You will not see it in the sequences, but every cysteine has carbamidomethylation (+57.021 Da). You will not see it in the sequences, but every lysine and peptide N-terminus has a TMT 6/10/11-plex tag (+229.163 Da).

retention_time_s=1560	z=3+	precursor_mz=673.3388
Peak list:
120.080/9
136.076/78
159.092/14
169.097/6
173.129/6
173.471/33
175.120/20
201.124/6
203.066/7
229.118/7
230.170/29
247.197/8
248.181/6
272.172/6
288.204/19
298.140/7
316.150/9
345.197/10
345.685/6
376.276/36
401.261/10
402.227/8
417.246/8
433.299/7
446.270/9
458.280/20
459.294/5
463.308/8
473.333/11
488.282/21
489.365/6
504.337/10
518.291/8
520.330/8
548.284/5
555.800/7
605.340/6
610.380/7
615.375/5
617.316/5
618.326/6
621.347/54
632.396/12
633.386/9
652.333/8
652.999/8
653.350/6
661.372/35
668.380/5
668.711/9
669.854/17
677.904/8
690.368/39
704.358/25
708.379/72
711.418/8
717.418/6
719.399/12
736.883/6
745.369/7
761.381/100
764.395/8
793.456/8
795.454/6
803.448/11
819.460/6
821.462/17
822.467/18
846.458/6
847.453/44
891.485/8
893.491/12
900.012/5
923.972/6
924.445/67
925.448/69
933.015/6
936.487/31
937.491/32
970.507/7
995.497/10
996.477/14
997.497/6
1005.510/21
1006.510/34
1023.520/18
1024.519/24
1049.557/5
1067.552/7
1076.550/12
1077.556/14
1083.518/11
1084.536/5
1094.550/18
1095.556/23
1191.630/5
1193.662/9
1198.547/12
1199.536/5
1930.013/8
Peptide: DLYSLDSAYGSEAELR (99%)
Modified residues: only the fixed ones; Molecular formula: C85[13C]4H137N20[15N]O32; Precursor mass error: +5.1 ppm; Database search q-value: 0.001; Protein: Alpha-amylase (CHLRE_08g362450v5, A0A2K3DGK5); Order not fixed by the main ion series: S11-E12
Assignments:
* 175.120 = y1
* 288.204 = y2
* 417.246 = y3
* 488.282 = y4
* 704.358 = y6
* 761.381 = y7
* 924.445 = y8
* 345.197 = b1
* 458.280 = b2
* 621.347 = b3
* 708.379 = b4
* 821.462 = b5
* 936.487 = b6
* 1023.520 = b7
* 1094.550 = b8
* 690.368 = b4-18
* 803.448 = b5-18
* 1005.510 = b7-18
* 1076.550 = b8-18
* 173.129 = int(SL-28)
* 201.124 = int(SL)
* 203.066 = int(DS)
* 229.118 = int(LD)
* 298.140 = int(SLD-18)
* 316.150 = int(SLD)
* 136.076 = immonium Y
* 230.170 = whole tag
* 925.448 = y8 13C
* 937.491 = b6 13C
* 1077.556 = b8-18 13C
* 1095.556 = b8 13C

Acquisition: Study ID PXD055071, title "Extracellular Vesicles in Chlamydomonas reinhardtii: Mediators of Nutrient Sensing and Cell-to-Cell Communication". Species: Chlamydomonas reinhardtii. Cells grown in TAP or nitrogen-free TAP under continuous light at 25 °C; extracellular vesicles isolated from culture medium and proteins analysed by LC-MS/MS on an Orbitrap Fusion. Sample details: material: extracellular vesicles from culture medium. For digestion, trypsin was used. Note that the data were acquired on Orbitrap Fusion with HCD fragmentation.